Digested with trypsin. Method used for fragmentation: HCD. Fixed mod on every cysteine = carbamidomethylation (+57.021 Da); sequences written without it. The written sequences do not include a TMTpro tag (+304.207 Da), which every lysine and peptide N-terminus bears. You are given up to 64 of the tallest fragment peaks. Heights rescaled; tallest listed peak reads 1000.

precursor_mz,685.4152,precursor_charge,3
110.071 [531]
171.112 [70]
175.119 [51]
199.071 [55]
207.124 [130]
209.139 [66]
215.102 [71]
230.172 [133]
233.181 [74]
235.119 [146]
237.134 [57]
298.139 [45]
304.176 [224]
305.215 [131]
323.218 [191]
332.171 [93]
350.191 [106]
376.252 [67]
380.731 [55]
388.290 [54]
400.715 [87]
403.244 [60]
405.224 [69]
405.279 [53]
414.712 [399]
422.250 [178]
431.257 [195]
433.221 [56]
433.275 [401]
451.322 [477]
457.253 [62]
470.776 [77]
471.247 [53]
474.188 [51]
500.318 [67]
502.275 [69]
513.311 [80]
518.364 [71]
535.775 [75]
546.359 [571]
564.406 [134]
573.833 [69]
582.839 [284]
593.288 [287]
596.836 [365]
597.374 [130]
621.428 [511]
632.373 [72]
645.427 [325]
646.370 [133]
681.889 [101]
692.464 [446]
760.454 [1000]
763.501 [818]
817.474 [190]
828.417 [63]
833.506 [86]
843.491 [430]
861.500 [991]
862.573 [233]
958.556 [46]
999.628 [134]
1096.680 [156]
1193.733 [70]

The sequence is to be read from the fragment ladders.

With m/z 685.4152 and charge 3+, the precursor has a neutral mass of 2053.224 Da.

y fragments, read from the C-terminus, starting with one water and one proton (19.018):
y1 451.322: +432.304 = K(+304.21)
y2 564.406: +113.084 = L/I
y3 621.428: +57.022 = G
y4 692.464: +71.036 = A
y5 763.501: +71.037 = A
y6 862.573: +99.072 = V
y7 999.628: +137.055 = H
y8 1096.680: +97.052 = P
y9 1193.733: +97.053 = P
Last y -> MH+ (whole peptide): 860.50 = an unread stretch

b series | from N-terminus | start H+ (1.007):
b1 433.275: +432.268 = Q with the terminal +304.21
b2 546.359: +113.084 = L/I
b3 645.427: +99.068 = V
b4 760.454: +115.027 = D
b5 861.500: +101.046 = T
b6 958.556: +97.056 = P

It matches QIVDTPPHVAAGLK, which is 2053.218 Da by calculation. The mass differences alone cannot distinguish L from I.

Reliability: confident, 99%
Fragment ions: [(760.454, "b4+"), (861.500, "b5+"), (763.501, "y5+"), (546.359, "b2+"), (110.071, "imm. H"), (621.428, "y3+"), (451.322, "y1+"), (692.464, "y4+"), (843.491, "b5-H2O+"), (433.275, "b1+"), (596.836, "b8++"), (645.427, "b3+"), (862.573, "y6+"), (1096.680, "y8+"), (235.119, "internal PH"), (999.628, "y7+"), (564.406, "y2+"), (646.370, "b9++"), (305.215, "tag ion"), (597.374, "y9++"), (207.124, "internal PH-CO"), (681.889, "b10++"), (332.171, "internal PPH"), (833.506, "a5+"), (215.102, "internal VD"), (518.364, "a2+"), (171.112, "internal VA"), (1193.733, "y9+"), (405.224, "internal PHVA"), (502.275, "internal PPHVA"), (500.318, "y7++"), (209.139, "internal HV-CO"), (237.134, "internal HV"), (433.221, "internal TPPH"), (405.279, "a1+"), (958.556, "b6+")]